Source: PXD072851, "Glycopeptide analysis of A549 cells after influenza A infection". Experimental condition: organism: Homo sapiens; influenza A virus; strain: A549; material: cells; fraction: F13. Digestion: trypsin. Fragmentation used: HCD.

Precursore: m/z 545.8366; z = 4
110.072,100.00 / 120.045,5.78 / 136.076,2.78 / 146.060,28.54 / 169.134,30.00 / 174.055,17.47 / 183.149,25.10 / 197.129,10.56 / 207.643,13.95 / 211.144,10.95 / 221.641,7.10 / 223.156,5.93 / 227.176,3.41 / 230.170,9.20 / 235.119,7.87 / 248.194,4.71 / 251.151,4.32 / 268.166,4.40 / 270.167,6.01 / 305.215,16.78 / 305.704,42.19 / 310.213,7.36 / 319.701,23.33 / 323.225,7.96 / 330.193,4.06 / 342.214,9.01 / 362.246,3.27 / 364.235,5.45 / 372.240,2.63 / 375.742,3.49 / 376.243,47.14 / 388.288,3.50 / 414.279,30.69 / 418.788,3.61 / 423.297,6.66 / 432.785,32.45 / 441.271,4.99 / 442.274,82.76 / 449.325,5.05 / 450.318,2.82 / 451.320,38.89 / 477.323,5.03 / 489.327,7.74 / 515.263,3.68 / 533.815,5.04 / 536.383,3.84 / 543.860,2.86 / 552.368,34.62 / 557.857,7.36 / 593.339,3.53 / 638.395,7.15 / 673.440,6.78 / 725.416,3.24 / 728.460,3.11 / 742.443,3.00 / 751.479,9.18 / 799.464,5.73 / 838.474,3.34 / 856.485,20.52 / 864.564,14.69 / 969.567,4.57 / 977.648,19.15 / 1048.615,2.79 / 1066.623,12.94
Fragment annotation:
451.320: y1 +K(tmtpro)
552.368: y2 +T
742.443: y3 +W(kyn)
799.464: y4 +G
856.485: y5 +G
969.567: y6 +L
1066.623: y7 +P
533.815: y7++
442.274: b1 +(tmtpro)-H
221.641: b1++
270.167: b2++ +P
638.395: b3 +V
319.701: b3++
751.479: b4 +L
376.243: b4++
864.564: b5 +L
432.785: b5++
977.648: b6 +L
489.327: b6++
557.857: b7++ +H
372.240: b7+++
725.416: y3-NH3
838.474: y5-H2O
1048.615: y7-H2O
593.339: y8-H2O++
414.279: a1
169.134: int. PV-CO
183.149: int. PL-CO
197.129: int. PV
211.144: int. PL
223.156: int. LH-CO
227.176: int. LL
235.119: int. HP
251.151: int. LH
268.166: int. PLG
310.213: int. PVL
364.235: int. LLH
423.297: int. PVLL
515.263: int. PLGGW(kyn)
536.383: int. PVLLL
673.440: int. PVLLLH
110.072: immonium H
305.215: cleaved tag
Peptide call: (tmtpro)-HPVLLLHPLGGW(kyn)TK(tmtpro) - very likely, 90%
Chemical formula: C91[13C]14H168N22[15N]4O23 | Calculated mass: 2179.3127 Da | Cleavages seen: 13 of 13 | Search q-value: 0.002 | From protein: Bifunctional 3'-phosphoadenosine 5'-phosphosulfate synthase 2 (PAPSS2, O95340) | Residues: 436-449 | Protein's organism: Homo sapiens